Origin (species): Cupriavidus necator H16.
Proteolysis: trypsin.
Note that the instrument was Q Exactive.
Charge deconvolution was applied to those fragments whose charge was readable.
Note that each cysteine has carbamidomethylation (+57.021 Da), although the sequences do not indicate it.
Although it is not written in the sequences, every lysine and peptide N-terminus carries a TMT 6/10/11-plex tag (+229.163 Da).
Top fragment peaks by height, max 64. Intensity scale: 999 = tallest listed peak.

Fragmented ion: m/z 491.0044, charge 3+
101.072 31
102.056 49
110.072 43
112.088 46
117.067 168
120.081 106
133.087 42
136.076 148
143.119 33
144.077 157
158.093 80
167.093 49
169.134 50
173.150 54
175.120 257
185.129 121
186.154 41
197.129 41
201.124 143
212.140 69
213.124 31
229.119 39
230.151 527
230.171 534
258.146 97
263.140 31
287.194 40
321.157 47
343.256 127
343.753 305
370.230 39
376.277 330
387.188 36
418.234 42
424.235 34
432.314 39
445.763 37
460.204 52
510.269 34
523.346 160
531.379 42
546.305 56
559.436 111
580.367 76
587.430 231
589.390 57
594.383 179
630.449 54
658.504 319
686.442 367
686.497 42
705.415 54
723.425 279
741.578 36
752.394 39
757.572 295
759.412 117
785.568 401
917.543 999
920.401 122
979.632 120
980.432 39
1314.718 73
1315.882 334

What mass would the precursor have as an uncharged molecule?
Neutral mass = 3 × (m/z − 1.00728) = 1469.991 Da.

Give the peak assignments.
* 376.277 = y1 +K
* 589.390 = y3 +VN
* 686.442 = y4 +P
* 587.430 = b1 +K
* 686.497 = b2 +V
* 343.753 = b2^2
* 785.568 = b3 +V
* 559.436 = a1
* 658.504 = a2
* 757.572 = a3
* 230.171 = tag ion

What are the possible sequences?
KVVPVNK, 0.95

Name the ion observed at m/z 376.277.
At m/z 376.277 the ion is y1, which denotes the last residue (K), charge 1+.

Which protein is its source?
sn-glycerol-3-phosphate-binding periplasmic protein UgpB (ugpB, Q0K995), residues 57 to 63.

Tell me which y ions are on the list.
y1, y3 and y4.

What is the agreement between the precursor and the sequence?
The calculated m/z is 491.0040, so the error is +0.8 ppm.